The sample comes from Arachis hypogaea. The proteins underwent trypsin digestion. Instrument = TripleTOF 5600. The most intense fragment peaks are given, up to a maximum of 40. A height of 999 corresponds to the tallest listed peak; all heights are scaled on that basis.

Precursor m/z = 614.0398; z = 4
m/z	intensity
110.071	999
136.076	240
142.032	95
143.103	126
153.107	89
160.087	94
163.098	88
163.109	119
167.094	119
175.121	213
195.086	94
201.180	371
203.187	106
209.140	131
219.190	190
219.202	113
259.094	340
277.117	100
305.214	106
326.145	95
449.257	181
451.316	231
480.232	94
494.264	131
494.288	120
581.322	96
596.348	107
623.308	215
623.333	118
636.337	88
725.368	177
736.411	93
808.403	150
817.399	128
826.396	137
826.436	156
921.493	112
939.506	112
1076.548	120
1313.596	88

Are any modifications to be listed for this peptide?
Yes, specifically an iTRAQ 8-plex tag on the N-terminus and oxidation on M12.

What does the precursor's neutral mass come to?
The neutral mass is 2452.130 Da, from (m/z − 1.00728) × 4.

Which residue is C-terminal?
Arginine (R)

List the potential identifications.
(itraq8)-GSFETIHVQDAM(ox)GHEFATR
Estimated probability: 99%

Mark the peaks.
H immonium = 110.071, y5 = 623.308, y1 = 175.121, b2 = 449.257, b4 = 725.368, b5 = 826.436, b5-H2O = 808.403, y4 = 494.264, y7 = 817.399, b7 = 1076.548, int GH-CO = 167.094, b6 = 939.506, b6-H2O = 921.493, b3 = 596.348, cleaved tag = 305.214, int FE = 277.117, int GH = 195.086

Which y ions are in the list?
y1, y4, y5 and y7.